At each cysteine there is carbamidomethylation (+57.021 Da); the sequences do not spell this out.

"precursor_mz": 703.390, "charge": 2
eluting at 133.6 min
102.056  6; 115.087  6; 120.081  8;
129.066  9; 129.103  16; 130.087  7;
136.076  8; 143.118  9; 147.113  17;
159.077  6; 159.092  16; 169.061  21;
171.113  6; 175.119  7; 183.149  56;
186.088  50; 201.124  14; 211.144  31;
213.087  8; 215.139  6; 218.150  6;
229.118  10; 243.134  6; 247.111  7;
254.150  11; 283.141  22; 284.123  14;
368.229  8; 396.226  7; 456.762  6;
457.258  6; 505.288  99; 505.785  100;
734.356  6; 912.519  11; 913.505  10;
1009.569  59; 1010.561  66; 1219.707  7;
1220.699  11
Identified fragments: 147.113: y1 +K, 218.150: y2 +A, 912.519: y8, 456.762: y8++, 1009.569: y9 +P, 505.288: y9++, 1219.707: y11 +PL, 186.088: b2 +GQ, 283.141: b3 +P, 396.226: b4 +L, 129.103: y1-H2O, 130.087: y1-NH3, 201.124: y2-NH3, 169.061: b2-NH3, 368.229: a4, 183.149: internal PL-CO, 211.144: internal PL, 213.087: internal PD, 229.118: internal DL
Best hit: GQPLPPDLLQQAK isolated at M+1
How sure: moderate
Next best: GQPLPPDLLQQ[Deamidated]AK (very low); GQPLPPDLLQ[Deamidated]QAK (very low)
Source protein: Multifunctional protein CAD (CAD, P27708)
Protein positions: 855-867
Taxon: Homo sapiens
Measured neutral mass: 1404.765 Da (M+1 peak)

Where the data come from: Source species: Homo sapiens. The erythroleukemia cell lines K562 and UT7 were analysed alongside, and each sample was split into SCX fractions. Conditions of this sample: strain: K562; material: cultured cells; fraction: SCX fraction 1; method: Q Exactive, label-free. Protease for the digest: trypsin. These are HCD spectra.